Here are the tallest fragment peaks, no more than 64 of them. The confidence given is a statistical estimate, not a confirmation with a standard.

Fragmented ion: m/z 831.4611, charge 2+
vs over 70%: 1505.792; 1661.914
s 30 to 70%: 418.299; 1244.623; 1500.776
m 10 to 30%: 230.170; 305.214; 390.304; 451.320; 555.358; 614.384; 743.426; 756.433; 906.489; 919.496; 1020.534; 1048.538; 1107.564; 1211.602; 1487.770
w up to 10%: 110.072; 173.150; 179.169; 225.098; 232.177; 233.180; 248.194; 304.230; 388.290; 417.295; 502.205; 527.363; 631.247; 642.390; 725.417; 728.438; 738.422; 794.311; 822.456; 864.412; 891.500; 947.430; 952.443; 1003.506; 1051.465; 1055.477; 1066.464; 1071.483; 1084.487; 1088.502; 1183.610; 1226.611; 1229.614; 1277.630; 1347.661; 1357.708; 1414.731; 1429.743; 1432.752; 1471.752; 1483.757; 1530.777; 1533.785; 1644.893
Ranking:
- [+304.2071]-IHSNYEYK[+304.2071] [99%]
PTMs: a TMTpro tag on the N-terminus and a TMTpro tag on K8
Precursor mass error: +0.4 ppm
Explained intensity: 64%
Backbone bonds with an ion: 7 of 7
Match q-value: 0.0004
Explained peaks:
451.32 y1
614.38 y2
743.43 y3
906.49 y4
1020.53 y5
1107.56 y6
1244.62 y7
418.30 b1
555.36 b2
642.39 b3
756.43 b4
919.50 b5
1048.54 b6
1211.60 b7
725.42 y3-H2O
1003.51 y5-NH3
1226.61 y7-H2O
738.42 b4-H2O
390.30 a1
527.36 a2
728.44 a4
891.50 a5
1183.61 a7
822.46 precursor-H2O++
1661.91 precursor
225.10 internal-HS
502.21 internal-HSNY
110.07 H immonium
305.21 whole tag

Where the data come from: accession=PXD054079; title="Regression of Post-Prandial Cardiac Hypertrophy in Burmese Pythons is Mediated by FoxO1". Source species: Python bivittatus. The sample: material: heart ventricle tissue; mixed: pooled feeding timepoints (TMT multiplex). Proteolysis was carried out with trypsin. Spectrometer: Q Exactive HF-X. Peaks come from MaxQuant's processed lists, in which most multiply charged fragments are given as 1+.